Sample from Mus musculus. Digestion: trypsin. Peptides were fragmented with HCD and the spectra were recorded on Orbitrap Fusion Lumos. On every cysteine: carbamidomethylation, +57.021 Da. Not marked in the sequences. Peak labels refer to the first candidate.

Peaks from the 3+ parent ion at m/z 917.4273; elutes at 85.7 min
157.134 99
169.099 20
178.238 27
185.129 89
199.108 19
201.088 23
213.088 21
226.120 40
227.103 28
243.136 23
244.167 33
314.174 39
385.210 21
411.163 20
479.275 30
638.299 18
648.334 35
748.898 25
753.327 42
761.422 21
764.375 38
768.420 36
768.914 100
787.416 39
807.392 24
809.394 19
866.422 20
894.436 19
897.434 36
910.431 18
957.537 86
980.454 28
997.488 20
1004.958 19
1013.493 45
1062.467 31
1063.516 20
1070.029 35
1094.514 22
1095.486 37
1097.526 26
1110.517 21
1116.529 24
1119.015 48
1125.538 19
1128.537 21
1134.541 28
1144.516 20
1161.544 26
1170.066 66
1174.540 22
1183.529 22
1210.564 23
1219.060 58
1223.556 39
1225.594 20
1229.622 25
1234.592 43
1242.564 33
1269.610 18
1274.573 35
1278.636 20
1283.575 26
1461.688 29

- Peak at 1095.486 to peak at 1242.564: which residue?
  Observed difference: 147.078. Matching residue: phenylalanine (F). Residue mass: 147.068.

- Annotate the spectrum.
  m/z 157.134: a2
m/z 185.129: b2
m/z 201.088: EA internal
m/z 243.136: LE internal
m/z 244.167: y2
m/z 314.174: b3
m/z 385.210: b4
m/z 411.163: y3
m/z 638.299: y5
m/z 753.327: y6
m/z 768.420: y7-H3PO4
m/z 980.454: y8
m/z 997.488: y9-H3PO4
m/z 1004.958: y17(2+)
m/z 1013.493: y18-H3PO4(2+)
m/z 1062.467: y18(2+)
m/z 1070.029: y19-H3PO4(2+)
m/z 1095.486: y9
m/z 1110.517: y19-NH3(2+)
m/z 1119.015: y19(2+)
m/z 1134.541: y20-H3PO4(2+)
m/z 1161.544: b21-H2O(2+)
m/z 1170.066: y21-H3PO4(2+)
m/z 1174.540: y20-H2O(2+)
m/z 1183.529: y20(2+)
m/z 1219.060: y21(2+)
m/z 1234.592: y22-H3PO4(2+)
m/z 1242.564: y10
m/z 1274.573: y22-H2O(2+)
m/z 1278.636: b12
m/z 1283.575: y22(2+)
m/z 1461.688: y13-H3PO4

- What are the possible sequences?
  ALEAELDAQHLSETFDNIDNLS(ph)PK
Est. probability: 99%

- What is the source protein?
  Adenomatous polyposis coli protein (Apc, Q61315), residues 757 to 780.

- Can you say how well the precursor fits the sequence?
  With a calculated m/z of 917.4234, the error comes to +4.2 ppm.

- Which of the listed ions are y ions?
  y2, y3, y5, y6, y8, y9, y10, y17, y18, y19, y20, y21 and y22.